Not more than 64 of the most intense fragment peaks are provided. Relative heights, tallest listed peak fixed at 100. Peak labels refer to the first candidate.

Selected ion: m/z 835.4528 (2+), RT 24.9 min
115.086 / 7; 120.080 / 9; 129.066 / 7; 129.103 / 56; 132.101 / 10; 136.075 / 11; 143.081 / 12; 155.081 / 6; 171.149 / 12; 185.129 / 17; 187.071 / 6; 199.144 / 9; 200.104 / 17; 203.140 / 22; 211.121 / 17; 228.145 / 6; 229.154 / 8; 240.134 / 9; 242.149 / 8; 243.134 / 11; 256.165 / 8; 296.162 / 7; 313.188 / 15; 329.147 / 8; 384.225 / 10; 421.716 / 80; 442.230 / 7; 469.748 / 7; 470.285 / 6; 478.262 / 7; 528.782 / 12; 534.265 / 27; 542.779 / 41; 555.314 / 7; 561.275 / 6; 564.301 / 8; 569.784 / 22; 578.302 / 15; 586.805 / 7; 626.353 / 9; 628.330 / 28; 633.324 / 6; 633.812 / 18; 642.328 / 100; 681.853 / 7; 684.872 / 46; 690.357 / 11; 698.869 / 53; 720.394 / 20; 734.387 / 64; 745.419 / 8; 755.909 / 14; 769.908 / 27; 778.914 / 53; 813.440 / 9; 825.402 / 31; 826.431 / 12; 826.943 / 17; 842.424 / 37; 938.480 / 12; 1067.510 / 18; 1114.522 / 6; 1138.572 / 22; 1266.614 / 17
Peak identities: 132.101 (y1), 203.140 (y2), 228.145 (b2), 626.353 (b5), 842.424 (b7), 421.716 (b7^2), 478.262 (b8^2), 542.779 (b9^2), 578.302 (b10^2), 642.328 (b11^2), 698.869 (b12^2), 734.387 (b13^2), 769.908 (b14^2), 185.129 (y2-H2O), 256.165 (y3-H2O), 211.121 (b2-NH3), 825.402 (b7-NH3), 938.480 (b8-NH3), 469.748 (b8-NH3^2), 534.265 (b9-NH3^2), 1138.572 (b10-NH3), 569.784 (b10-NH3^2), 1266.614 (b11-NH3), 633.324 (b11-H2O^2), 633.812 (b11-NH3^2), 690.357 (b12-NH3^2), 826.943 (prec-NH3^2), 115.086 (int AA-CO), 143.081 (int AA), 200.104 (int AQ), 242.149 (int QL), 243.134 (int LE), 313.188 (int AQL), 329.147 (int EAQ), 384.225 (int AQLA), 442.230 (int LEAQ), 555.314 (int RQRN)
Sequence: ARQRNTDLEAQLAAL
Probability correct: 0.99
Other candidates: none in contention
Modifications: none; Elemental formula: C69H120N24O24; Intensity explained: 67%; Bond coverage: 10 of 14; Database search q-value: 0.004; Protein: Putative Outer membrane protein, OmpA/MotB family (NITMOv2_0198, A0A0K2G6R5); Neutral mass: 1668.891 Da; Cleavage: one end was not made by the enzyme; Residues whose order the peaks leave open: A1-R2, Q3-N5, T6-D7

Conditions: Material from Nitrospira moscoviensis was analysed. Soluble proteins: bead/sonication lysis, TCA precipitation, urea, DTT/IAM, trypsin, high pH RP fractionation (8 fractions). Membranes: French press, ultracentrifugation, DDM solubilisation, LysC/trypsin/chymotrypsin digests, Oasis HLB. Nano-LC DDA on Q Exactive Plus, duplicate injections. Experimental condition: strain: M-1; genome: NZ_CP011801.1; material: cells; medium: NOB mineral salts medium with nitrite; setting: membrane bioreactor, steady state; extract: membrane protein fraction (DDM solubilised). Cleaved with chymotrypsin.